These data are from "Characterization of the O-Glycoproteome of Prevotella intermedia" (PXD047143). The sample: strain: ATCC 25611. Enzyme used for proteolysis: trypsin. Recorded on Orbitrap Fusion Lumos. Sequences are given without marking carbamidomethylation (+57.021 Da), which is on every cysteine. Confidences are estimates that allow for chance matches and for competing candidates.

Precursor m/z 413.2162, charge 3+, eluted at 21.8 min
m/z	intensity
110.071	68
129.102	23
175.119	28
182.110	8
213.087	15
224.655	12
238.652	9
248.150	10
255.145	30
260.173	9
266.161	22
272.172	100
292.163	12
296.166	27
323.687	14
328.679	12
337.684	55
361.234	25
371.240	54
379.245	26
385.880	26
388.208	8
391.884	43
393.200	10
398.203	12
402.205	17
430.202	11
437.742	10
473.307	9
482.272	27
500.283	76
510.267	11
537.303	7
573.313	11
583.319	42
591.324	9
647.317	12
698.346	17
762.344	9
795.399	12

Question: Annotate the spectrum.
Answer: 175.12 y1 | 272.17 y2 | 371.24 y3 | 500.28 y4 | 647.32 y5 | 762.34 y6 | 430.20 y7^2 | 266.16 b2 | 379.25 b3 | 238.65 b4^2 | 591.32 b5 | 296.17 b5^2 | 255.15 y2-17 | 482.27 y4-18 | 583.32 y5-64 | 698.35 y6-64 | 795.40 y7-64 | 398.20 y7-64^2 | 248.15 b2-18 | 361.23 b3-18 | 573.31 b5-18 | 391.88 precursor-64^3 | 213.09 int. PD | 110.07 H immonium

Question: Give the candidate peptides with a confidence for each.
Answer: HKLPDM(+15.99)EVPR
Probability: 99%

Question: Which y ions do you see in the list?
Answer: y1, y2, y3, y4, y5, y6 and y7.

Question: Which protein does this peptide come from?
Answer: Gliding motility protein GldB (PIOMA14_I_0725, A0A0S3UI72), residues 127 to 136 (other genes whose proteins hold it: 11).

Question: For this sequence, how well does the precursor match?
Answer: theoretical_mz=413.2168; error=-1.4 ppm.

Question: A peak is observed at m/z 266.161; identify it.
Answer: m/z 266.161: b2, the first 2 residues (HK), charge 1+.